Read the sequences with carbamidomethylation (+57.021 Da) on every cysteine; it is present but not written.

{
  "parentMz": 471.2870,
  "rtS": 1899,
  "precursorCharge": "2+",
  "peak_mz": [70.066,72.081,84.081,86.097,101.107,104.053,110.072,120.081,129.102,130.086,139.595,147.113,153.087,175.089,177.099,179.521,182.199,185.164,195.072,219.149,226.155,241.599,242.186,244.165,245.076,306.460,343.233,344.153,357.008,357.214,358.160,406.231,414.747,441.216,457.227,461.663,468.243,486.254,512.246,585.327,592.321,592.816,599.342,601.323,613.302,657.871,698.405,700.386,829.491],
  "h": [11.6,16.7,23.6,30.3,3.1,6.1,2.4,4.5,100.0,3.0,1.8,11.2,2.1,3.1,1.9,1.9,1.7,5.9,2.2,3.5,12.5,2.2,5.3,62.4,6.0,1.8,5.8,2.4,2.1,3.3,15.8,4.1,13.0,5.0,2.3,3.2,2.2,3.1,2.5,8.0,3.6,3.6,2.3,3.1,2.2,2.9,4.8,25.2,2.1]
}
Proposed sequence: LKDEIVPK (0.75); else IKDELVPK (0.25)
Precursor neutral mass: 940.559 Da
Fragment annotation, taking the likeliest candidate: y1+ 147.11, y2+ 244.17, y3+ 343.23, y6+ 700.39, y7++ 414.75, b2+ 242.19, b3+ 357.21, b4+ 486.25, b5+ 599.34, b6+ 698.41, y1-H2O+ 129.10, y1-NH3+ 130.09, y2-H2O+ 226.16, y7-NH3++ 406.23, b4-H2O+ 468.24, int. DE 245.08, int. DEI 358.16, int. DEIV 457.23, P immonium 70.07, V immonium 72.08, K-NH3 immonium 84.08, L/I immonium 86.10, K immonium 101.11

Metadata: The biological source of the sample is Bacillus atrophaeus ATCC 9372. Sample conditions: strain: ATCC 9372; material: spores; extract: SDS-PAGE single band, trypsin digest. Cleaved with trypsin. Tandem mass spectra were obtained on Q Exactive HF.